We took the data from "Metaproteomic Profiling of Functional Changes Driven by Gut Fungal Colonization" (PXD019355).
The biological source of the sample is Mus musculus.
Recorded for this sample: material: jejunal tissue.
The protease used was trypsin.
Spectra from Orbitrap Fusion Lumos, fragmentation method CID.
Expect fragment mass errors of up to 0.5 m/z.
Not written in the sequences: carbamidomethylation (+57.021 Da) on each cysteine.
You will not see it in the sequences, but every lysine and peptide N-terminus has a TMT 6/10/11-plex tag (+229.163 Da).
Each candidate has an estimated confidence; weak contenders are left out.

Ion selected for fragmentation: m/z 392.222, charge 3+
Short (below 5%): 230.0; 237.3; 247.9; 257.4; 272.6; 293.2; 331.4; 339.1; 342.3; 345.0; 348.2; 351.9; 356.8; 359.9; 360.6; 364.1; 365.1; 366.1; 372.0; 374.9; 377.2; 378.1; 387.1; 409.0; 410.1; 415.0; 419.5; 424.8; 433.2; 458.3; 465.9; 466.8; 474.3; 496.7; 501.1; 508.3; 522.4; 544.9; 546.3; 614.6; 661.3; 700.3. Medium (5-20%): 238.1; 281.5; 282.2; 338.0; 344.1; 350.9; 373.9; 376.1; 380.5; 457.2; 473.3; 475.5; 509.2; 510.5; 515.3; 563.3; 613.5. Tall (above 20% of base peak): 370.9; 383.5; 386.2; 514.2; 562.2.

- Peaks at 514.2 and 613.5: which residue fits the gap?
  Observed difference: 99.3. Matching residue: valine (V). Residue mass: 99.1.

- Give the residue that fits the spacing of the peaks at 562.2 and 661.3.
  The residue mass of valine (V) is 99.1, which matches the gap of 99.1.

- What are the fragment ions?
  - 514.2: b3+
- 386.2: precursor-H2O+++
- 562.2: y4+
- 613.5: b4+
- 281.5: y4++
- 338.0: y2+
- 515.3: b3+ isotope
- 563.3: y4+ isotope
- 344.1: b1+
- 661.3: y5+
- 614.6: b4+ isotope

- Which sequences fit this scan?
  - NLGVSHYR: almost certain, 99%

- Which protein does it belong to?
  Lactase/phlorizin hydrolase (Lct, F8VPT3), residues 1445 to 1452.